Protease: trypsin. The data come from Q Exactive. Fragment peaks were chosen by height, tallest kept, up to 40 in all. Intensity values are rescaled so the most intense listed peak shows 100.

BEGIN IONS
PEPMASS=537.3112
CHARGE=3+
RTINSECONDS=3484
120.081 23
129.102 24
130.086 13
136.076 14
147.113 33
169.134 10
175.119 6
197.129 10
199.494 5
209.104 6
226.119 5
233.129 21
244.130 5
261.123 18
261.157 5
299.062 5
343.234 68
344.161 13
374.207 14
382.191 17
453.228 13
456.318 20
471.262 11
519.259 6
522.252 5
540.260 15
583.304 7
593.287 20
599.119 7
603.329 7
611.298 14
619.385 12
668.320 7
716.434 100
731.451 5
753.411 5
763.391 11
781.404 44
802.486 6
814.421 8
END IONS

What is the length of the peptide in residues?
15 residues in total.

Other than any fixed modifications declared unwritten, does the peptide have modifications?
Modifications to report: none.

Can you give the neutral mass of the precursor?
1608.912 Da, calculated as (m/z − 1.00728) × 3.

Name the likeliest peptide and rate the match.
MLHASALGLPYLPVK 99%

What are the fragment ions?
716.434	y6
343.234	y3
781.404	b8
147.113	y1
129.102	y1-H2O
233.129	internal-PY-CO
456.318	y4
593.287	b6-H2O
261.123	internal-PY
382.191	b3
540.260	b5
374.207	internal-LPY
136.076	immonium Y
611.298	b6
453.228	b4
130.086	y1-NH3
619.385	y5
471.262	internal-PYLP
763.391	b8-H2O
169.134	internal-PV-CO
197.129	internal-PV
583.304	a6
209.104	internal-HA
522.252	b5-H2O
753.411	a8